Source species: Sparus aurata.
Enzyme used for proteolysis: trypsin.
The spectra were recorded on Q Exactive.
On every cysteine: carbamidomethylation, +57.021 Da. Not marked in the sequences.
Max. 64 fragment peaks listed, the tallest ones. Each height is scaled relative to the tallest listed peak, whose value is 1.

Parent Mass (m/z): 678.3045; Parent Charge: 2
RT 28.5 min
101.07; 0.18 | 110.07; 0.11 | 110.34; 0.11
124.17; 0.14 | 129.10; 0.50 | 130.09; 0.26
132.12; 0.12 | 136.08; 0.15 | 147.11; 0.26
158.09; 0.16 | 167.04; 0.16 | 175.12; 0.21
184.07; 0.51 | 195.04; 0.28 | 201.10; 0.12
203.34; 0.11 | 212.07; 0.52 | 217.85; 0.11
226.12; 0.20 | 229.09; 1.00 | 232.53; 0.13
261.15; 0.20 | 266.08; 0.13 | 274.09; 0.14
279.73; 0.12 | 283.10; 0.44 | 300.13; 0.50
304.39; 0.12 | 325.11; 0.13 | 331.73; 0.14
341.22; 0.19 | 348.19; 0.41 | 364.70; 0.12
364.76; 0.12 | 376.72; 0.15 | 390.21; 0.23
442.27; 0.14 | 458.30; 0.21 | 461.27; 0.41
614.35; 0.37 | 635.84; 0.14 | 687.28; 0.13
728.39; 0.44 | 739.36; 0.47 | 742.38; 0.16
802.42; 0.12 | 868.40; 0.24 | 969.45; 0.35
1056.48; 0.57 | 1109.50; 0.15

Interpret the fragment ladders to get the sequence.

The precursor sits at m/z 678.3045 with charge 2+, so the neutral mass is 1354.594 Da.

y ladder, starting at 19.018 for water plus a proton, read from the C-terminus:
y1 147.11: +128.09 = K
y2 261.15: +114.04 = N
y3 348.19: +87.04 = S
y4 461.27: +113.08 = L/I
y6 739.36: +278.09 = a gap that may be D + Y, or F + M, or M + M(+15.99) (this step gives no order)
y7 868.40: +129.04 = E
y8 969.45: +101.05 = T
y9 1056.48: +87.03 = S
Between the last y ion and the whole peptide (MH+): 299.12 = a gap (residues unknown)

b series | from N-terminus | start H+ (1.007):
b2 229.09: +228.08 = a gap that may be M + P, or N + N (this step gives no order)
b3 300.13: +71.04 = A

Result: [228.08 Da]ASTE[278.09 Da]LSNK, incomplete where a mass is shown. L = Leu or Ile.

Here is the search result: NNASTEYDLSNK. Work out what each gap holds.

NN weighs 228.086, for the gap of 228.08.
YD weighs 278.090, for the gap of 278.09.
Whole peptide: calculated 1354.600 Da, measured 1354.594.

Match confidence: near certain, 99%
Peak annotations: y1-H2O = 129.10, y1-NH3 = 130.09, immonium Y = 136.08, y1 = 147.11, a2 = 201.10, b2-NH3 = 212.07, b2 = 229.09, y2 = 261.15, b3-NH3 = 283.10, b3 = 300.13, y3 = 348.19, y4 = 461.27, y6 = 739.36, y7 = 868.40, y8 = 969.45, y9 = 1056.48, y10-H2O = 1109.50